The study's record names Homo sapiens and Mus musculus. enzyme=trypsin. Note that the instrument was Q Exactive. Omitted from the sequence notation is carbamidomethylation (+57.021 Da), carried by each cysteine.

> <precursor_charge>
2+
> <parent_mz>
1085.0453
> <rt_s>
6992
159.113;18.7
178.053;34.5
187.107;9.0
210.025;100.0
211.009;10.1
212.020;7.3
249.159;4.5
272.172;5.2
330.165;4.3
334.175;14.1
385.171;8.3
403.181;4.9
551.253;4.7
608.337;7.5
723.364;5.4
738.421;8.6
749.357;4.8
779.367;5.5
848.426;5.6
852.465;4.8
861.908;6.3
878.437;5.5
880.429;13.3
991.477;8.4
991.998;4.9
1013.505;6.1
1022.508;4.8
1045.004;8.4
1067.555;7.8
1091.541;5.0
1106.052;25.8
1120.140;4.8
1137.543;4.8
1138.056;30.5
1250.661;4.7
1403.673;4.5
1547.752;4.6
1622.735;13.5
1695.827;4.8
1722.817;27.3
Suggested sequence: VAYIPDEMAAQQNPLQQPR (90%)
Modifications: none
Mass error: +3.5 ppm
Intensity explained: 18%
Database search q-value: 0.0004
Source protein: Insulin-like growth factor 2 mRNA-binding protein 3 (IGF2BP3, O00425)
Protein positions: 151-169
Measured neutral mass: 2168.076 Da
Stretches of unproven order: V1-Y3, P5-M8, A9-Q12, P14-Q17, P18-R19
Peak labels:
| m/z | ion |
|---|---|
| 272.172 | y2 |
| 334.175 | b3 |
| 738.421 | y6 |
| 852.465 | y7 |
| 861.908 | y15^2 |
| 991.477 | y17-NH3^2 |
| 1091.541 | y9-NH3 |
| 1250.661 | y11 |
| 1722.817 | y15 |